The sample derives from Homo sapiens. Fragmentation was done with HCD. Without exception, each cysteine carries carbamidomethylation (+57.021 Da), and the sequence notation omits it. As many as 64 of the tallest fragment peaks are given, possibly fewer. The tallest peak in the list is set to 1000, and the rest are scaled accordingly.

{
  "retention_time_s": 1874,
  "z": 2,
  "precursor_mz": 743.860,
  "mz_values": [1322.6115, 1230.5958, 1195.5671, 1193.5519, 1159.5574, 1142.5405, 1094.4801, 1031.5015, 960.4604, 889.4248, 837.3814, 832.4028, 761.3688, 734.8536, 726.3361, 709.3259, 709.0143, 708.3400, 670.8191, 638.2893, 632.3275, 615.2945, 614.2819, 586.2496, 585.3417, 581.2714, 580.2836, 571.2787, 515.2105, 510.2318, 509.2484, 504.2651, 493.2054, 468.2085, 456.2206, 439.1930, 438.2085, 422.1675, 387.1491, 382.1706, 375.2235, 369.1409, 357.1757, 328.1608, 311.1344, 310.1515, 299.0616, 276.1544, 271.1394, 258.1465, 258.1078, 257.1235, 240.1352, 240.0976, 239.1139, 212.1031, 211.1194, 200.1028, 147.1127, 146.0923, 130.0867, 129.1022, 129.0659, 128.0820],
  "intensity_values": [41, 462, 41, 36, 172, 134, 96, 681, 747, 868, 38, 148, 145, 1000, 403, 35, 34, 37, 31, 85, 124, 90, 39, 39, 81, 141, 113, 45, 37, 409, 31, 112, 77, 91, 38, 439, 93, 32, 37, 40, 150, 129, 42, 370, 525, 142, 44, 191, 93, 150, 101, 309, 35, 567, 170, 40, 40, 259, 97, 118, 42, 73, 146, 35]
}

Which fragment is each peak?
147.1127 -> y1 | 276.1544 -> y2 | 375.2235 -> y3 | 504.2651 -> y4 | 632.3275 -> y5 | 761.3688 -> y6 | 832.4028 -> y7 | 889.4248 -> y8 | 960.4604 -> y9 | 1031.5015 -> y10 | 1159.5574 -> y11 | 580.2836 -> y11++ | 1230.5958 -> y12 | 257.1235 -> b2 | 328.1608 -> b3 | 456.2206 -> b4 | 129.1022 -> y1-H2O | 130.0867 -> y1-NH3 | 258.1465 -> y2-H2O | 615.2945 -> y5-NH3 | 1142.5405 -> y11-NH3 | 571.2787 -> y11-H2O++ | 670.8191 -> y13-H2O++ | 239.1139 -> b2-H2O | 240.0976 -> b2-NH3 | 310.1515 -> b3-H2O | 311.1344 -> b3-NH3 | 438.2085 -> b4-H2O | 439.1930 -> b4-NH3 | 509.2484 -> b5-H2O | 510.2318 -> b5-NH3 | 581.2714 -> b6-NH3 | 638.2893 -> b7-NH3 | 708.3400 -> b8-H2O | 709.3259 -> b8-NH3 | 837.3814 -> b9-H2O | 1094.4801 -> b11-H2O | 1193.5519 -> b12-H2O | 734.8536 -> precursor-H2O++ | 129.0659 -> AG internal | 200.1028 -> QA internal | 258.1078 -> EQ internal | 271.1394 -> AQA internal | 357.1757 -> QEV internal | 369.1409 -> EQE-H2O internal | 387.1491 -> EQE internal

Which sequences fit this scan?
QQAQAAGAEQEVEK, firm

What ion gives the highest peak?
m/z 734.8536 is due to precursor-H2O++, that is, the whole peptide after loss of water.